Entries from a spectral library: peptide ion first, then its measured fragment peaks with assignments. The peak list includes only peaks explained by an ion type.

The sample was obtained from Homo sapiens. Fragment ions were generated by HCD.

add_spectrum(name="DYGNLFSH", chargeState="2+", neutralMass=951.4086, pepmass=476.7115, peaks={110.0716: (59, "immonium H"), 120.0807: (11, "immonium F"), 136.0757: (140, "immonium Y"), 156.0768: (205, "y1"), 172.0712: (18, "int(GN)"), 225.0981: (61, "y2-H2O"), 243.1086: (194, "y2"), 251.1025: (999, "a2"), 261.0859: (26, "b2-H2O"), 279.0974: (118, "b2"), 285.1561: (33, "int(GNL)"), 318.1082: (18, "b3-H2O"), 336.1177: (25, "b3"), 372.1704: (12, "y3-H2O"), 390.1770: (127, "y3"), 433.1350: (11, "b4-NH3"), 450.1617: (15, "b4"), 503.2619: (73, "y4"), 563.2451: (15, "b5"), 600.2788: (19, "y5-NH3"), 617.3038: (55, "y5"), 656.3149: (31, "y6-H2O"), 657.2999: (44, "y6-NH3"), 674.3255: (447, "y6")})
Match confidence: 99%

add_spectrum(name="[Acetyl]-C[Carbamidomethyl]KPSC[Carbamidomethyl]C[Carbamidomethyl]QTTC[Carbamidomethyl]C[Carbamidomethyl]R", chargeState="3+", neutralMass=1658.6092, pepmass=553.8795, peaks={101.0712: (120, "immonium Q"), 133.0430: (847, "immonium C(cam)"), 175.1191: (132, "y1"), 185.0921: (71, "int(PS)"), 262.0862: (55, "int(TC[Carbamidomethyl])"), 289.0962: (87, "int(C[Carbamidomethyl]Q)"), 298.6161: (96, "y4++"), 317.1389: (434, "y2-H2O"), 318.1211: (74, "y2-NH3"), 321.0684: (57, "int(C[Carbamidomethyl]C[Carbamidomethyl])"), 329.1326: (117, "b5-H2O++"), 335.1496: (159, "y2"), 338.1373: (190, "b5++"), 404.1595: (117, "y6-H2O++"), 418.1520: (88, "b6++"), 478.1524: (71, "y3-NH3"), 482.1812: (89, "b7++"), 484.6753: (56, "y7-NH3++"), 495.1794: (463, "y3"), 532.7073: (65, "b8++"), 596.2270: (834, "y4"), 675.2689: (455, "b5"), 697.2747: (999, "y5"), 807.3178: (174, "y6-H2O"), 808.3074: (275, "y6-NH3"), 825.3351: (277, "y6"), 835.2996: (148, "b6"), 963.3631: (82, "b7"), 967.3571: (47, "y7-H2O"), 968.3428: (79, "y7-NH3"), 985.3580: (86, "y7")})
Match confidence: 99%

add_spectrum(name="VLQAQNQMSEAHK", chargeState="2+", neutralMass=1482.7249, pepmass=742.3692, peaks={110.0712: (104, "immonium H"), 147.1126: (98, "y1"), 172.1072: (39, "int(QA-CO)"), 185.1644: (816, "a2"), 200.1029: (201, "int(QA)"), 209.1032: (102, "int(AH)"), 213.1593: (587, "b2"), 242.1497: (255, "int(LQ)"), 243.1076: (57, "int(QN)"), 284.1710: (321, "y2"), 313.1865: (80, "int(LQA)"), 328.1629: (80, "int(QAQ)"), 341.2187: (587, "b3"), 355.2091: (361, "y3"), 412.2529: (242, "b4"), 425.1781: (75, "int(SEAH)"), 484.2502: (231, "y4"), 528.2305: (126, "y9-NH3++"), 571.2838: (374, "y5"), 572.2666: (111, "y10++"), 627.2850: (393, "y11-H2O++"), 627.7830: (892, "y11-NH3++"), 636.2950: (241, "y11++"), 692.8307: (105, "y12++"), 702.3188: (367, "y6"), 733.8539: (198, "precursor-NH3++"), 813.3550: (221, "y7-NH3"), 830.3820: (216, "y7"), 927.3904: (75, "y8-NH3"), 944.4263: (729, "y8"), 1054.4760: (78, "y9-H2O"), 1055.4583: (309, "y9-NH3"), 1072.4781: (474, "y9"), 1126.4840: (88, "y10-NH3"), 1143.5244: (999, "y10"), 1254.5616: (276, "y11-NH3")})
Match confidence: 99%